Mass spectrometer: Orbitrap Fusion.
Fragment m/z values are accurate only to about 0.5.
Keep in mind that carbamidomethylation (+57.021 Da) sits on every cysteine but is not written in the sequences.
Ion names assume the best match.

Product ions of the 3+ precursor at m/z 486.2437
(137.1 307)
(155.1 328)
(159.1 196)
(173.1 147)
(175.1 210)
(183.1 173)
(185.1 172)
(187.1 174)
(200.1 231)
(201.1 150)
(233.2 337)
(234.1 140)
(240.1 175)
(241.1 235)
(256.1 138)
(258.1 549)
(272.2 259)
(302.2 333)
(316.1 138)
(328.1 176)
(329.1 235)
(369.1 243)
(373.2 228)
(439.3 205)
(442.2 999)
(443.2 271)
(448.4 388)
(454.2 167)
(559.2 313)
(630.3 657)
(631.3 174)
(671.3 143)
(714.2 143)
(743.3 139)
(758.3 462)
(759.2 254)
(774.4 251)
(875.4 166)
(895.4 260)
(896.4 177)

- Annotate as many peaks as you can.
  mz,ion
137.1,y1-H2O
155.1,y1
183.1,b2-NH3
187.1,y3²⁺
200.1,b2
302.2,y2
316.1,y6²⁺
328.1,b3
373.2,y3
559.2,y5
630.3,y6
631.3,y6 iso1
714.2,b6
743.3,y7

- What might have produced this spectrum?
  AQQEQELAADAFK(+8)
Assignment confidence: very strong, 99%

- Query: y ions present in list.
  y1, y2, y3, y5, y6 and y7.

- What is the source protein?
  Glucosidase 2 subunit beta (PRKCSH, P14314), residues 207 to 219.

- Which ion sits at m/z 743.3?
  The ion at m/z 743.3 is y7, corresponding to the last 7 residues (LAADAFK), charge 1+.

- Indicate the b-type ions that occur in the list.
  b2, b3 and b6.